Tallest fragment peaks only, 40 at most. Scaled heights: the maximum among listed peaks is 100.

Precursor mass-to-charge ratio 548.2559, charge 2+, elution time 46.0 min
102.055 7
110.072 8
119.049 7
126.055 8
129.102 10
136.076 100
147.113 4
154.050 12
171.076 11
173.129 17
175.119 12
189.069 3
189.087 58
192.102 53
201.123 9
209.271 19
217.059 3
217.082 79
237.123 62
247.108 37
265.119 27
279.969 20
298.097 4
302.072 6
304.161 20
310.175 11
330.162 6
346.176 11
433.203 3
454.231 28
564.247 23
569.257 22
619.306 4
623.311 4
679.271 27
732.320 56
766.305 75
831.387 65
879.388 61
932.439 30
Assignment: YTVYDGSYK
Confidence: 0.99
Chemical formula: C51H70N10O17
Bonds covered: 7 of 8
Observed mass: 1094.497 Da
Stretches of unproven order: G6-S7
Interpreted peaks:
102.055 7 n/a
110.072 8 n/a
119.049 7 n/a
126.055 8 n/a
129.102 10 y1-H2O+
136.076 100 immonium Y
147.113 4 y1+
154.050 12 n/a
171.076 11 n/a
173.129 17 int TV-CO
175.119 12 n/a
189.069 3 n/a
189.087 58 n/a
192.102 53 n/a
201.123 9 int TV
209.271 19 n/a
217.059 3 n/a
217.082 79 n/a
237.123 62 a2+
247.108 37 b2-H2O+
265.119 27 b2+
279.969 20 n/a
298.097 4 n/a
302.072 6 n/a
304.161 20 n/a
310.175 11 y2+
330.162 6 n/a
346.176 11 b3-H2O+
433.203 3 n/a
454.231 28 y4+
564.247 23 n/a
569.257 22 y5+
619.306 4 n/a
623.311 4 n/a
679.271 27 n/a
732.320 56 y6+
766.305 75 n/a
831.387 65 y7+
879.388 61 n/a
932.439 30 y8+
Likely also present: SELSDMEER (2+), giving y1+ at 175.12; b2+ at 217.08; y2+ at 304.16; y3+ at 433.20; y4+ at 564.25; y5+ at 679.27; y6+ at 766.31; y7+ at 879.39

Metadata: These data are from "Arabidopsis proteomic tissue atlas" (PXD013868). The biological source of the sample is Arabidopsis thaliana. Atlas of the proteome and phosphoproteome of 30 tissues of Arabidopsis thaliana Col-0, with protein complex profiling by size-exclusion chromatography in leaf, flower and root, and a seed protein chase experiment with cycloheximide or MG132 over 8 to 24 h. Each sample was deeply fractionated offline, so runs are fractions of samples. Proteins were proteolysed with trypsin. Tandem mass spectra were obtained on Q Exactive HF by means of HCD fragmentation.